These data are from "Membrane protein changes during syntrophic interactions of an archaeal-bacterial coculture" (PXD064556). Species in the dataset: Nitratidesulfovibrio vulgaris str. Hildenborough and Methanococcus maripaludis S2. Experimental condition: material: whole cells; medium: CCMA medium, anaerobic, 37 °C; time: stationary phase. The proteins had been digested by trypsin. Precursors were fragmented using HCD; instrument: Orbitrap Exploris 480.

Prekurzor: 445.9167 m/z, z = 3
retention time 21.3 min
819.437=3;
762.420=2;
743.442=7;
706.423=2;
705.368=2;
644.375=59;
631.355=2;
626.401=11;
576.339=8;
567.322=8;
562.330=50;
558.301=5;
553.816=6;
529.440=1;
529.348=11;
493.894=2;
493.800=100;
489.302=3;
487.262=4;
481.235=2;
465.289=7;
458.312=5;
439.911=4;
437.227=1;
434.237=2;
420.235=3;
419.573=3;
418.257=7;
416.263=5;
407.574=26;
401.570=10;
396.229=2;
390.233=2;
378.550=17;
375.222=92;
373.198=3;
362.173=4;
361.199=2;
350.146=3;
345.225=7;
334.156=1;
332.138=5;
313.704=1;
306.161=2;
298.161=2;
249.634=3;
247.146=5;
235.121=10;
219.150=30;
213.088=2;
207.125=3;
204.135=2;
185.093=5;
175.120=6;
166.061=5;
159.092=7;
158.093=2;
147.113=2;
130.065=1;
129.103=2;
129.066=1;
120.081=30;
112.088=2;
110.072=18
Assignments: {"imm. H": 110.072, "imm. R-NH3": 112.088, "imm. F": 120.081, "y1-NH3+": 158.093, "y1+": 175.120, "a2+": 185.093, "internal PH-CO": 207.125, "b2+": 213.088, "internal PH": 235.121, "y6++": 313.704, "b3-H2O+": 332.138, "y3+": 345.225, "b3+": 350.146, "internal GFR": 361.199, "y10+++": 375.222, "y11+++": 407.574, "y4+": 416.263, "prec-H2O+++": 439.911, "y8++": 465.289, "y9++": 493.800, "y5+": 529.348, "y10-NH3++": 553.816, "y10++": 562.330, "y6+": 626.401}
Candidates, best first:
1. DPHGFRPLALGR (almost certain)
Molecular formula: C60H94N20O15 | Precursor mass error: +5.6 ppm | Protein match: Amidophosphoribosyltransferase (purF, Q72FQ2) | Organism: Nitratidesulfovibrio vulgaris | Observed mass: 1334.728 Da
Probable co-eluting peptide: FVDAIVAR/2 at m/z 445.76, with b2+ 247.146, b3+ 362.173, y4+ 458.312, y6+ 644.375, y7+ 743.442